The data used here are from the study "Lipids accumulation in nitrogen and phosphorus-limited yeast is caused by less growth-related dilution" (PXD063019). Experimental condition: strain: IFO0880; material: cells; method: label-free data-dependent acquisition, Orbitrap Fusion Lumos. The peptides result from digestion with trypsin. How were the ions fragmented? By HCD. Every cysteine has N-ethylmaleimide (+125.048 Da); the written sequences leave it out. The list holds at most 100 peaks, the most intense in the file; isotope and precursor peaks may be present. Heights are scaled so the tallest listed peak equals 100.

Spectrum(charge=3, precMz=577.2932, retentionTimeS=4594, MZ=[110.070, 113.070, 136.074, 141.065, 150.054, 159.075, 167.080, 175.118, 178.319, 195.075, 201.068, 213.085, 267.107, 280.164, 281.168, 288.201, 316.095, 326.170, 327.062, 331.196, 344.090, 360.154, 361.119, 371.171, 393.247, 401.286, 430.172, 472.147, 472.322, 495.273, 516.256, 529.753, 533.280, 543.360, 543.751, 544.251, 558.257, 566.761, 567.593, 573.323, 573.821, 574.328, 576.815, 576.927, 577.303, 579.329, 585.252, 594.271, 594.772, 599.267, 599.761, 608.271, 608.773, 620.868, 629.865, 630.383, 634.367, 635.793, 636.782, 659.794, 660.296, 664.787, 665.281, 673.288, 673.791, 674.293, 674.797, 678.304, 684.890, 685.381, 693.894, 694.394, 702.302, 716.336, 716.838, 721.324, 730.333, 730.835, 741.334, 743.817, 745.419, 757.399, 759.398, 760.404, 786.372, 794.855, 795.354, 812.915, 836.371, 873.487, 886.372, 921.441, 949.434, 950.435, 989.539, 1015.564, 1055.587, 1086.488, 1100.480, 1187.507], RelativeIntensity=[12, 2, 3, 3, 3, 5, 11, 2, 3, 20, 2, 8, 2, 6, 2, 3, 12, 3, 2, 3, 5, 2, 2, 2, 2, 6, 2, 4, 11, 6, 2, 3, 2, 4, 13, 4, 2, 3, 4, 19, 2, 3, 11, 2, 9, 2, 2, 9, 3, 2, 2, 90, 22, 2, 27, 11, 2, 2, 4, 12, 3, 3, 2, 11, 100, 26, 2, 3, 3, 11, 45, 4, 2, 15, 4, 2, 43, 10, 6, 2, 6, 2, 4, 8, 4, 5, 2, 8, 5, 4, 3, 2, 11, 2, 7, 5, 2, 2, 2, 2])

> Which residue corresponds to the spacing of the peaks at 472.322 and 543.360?
The spacing comes out at 71.038. That corresponds to alanine (A), residue mass 71.037.

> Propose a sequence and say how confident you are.
DCQLRPFDSAALLR
Estimated probability: 0.99

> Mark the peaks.
175.118 y1, 288.201 y2, 401.286 y3, 472.322 y4, 543.360 y5, 745.419 y7, 989.539 y9, 495.273 y9^2, 573.323 y10^2, 629.865 y11^2, 693.894 y12^2, 344.090 b2, 472.147 b3, 741.334 b5, 371.171 b5^2, 1100.480 b8, 1187.507 b9, 684.890 y12-H2O^2, 685.381 y12-NH3^2, 585.252 b9-H2O^2, 316.095 a2, 360.154 internal PFD, 516.256 internal RPFD, 573.821 y10^2 iso1, 694.394 y12^2 iso1

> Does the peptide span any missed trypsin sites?
Zero.

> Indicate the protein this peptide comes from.
GDSL/SGNH-like Acyl-Esterase family found in Pmr5 and Cas1p-domain containing protein (AAT19DRAFT_10968, A0A2S9ZYL2, Rhodotorula toruloides), residues 182 to 195 (not unique: other genes encoding it, 2).

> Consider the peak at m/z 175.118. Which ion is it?
mz=175.118; ion=y1; description=the last residue (R), charge 1+

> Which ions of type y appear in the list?
y1, y2, y3, y4, y5, y7, y9, y10, y11 and y12.